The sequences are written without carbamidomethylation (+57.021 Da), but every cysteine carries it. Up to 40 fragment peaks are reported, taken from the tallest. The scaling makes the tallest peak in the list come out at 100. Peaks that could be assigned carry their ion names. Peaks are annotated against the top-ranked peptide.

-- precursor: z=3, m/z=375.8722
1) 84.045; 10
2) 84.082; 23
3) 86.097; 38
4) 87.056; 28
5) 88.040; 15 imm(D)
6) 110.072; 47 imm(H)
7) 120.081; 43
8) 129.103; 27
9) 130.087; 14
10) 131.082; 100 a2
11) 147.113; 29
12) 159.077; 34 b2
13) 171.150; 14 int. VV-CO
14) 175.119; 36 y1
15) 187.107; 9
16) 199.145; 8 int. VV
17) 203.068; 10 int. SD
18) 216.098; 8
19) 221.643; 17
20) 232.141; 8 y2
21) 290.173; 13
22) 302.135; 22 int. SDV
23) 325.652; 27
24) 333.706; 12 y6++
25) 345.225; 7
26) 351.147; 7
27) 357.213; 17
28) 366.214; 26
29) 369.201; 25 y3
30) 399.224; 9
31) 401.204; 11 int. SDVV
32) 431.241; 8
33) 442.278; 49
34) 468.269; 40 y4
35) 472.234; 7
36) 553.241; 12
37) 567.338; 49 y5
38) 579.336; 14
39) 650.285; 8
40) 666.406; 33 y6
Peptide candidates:
1. SASDVVVVHGR (very high, 99%)
Mods: none
Molecular formula: C47H80N16O16
Theoretical neutral mass: 1124.5938 Da
Precursor mass error: +0.8 ppm
Share of listed intensity explained: 51%
Backbone bonds with an ion: 7 of 10
Cleavage: one end was not made by the enzyme
Order taken from the database: S1-A2, S3-V5

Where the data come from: The sample originates from Mus musculus. Recorded for this sample: material: primary hepatocytes; genotype: liver-specific Cluh knockout. Digestion was done with trypsin. Instrument: Q Exactive; fragmentation: HCD.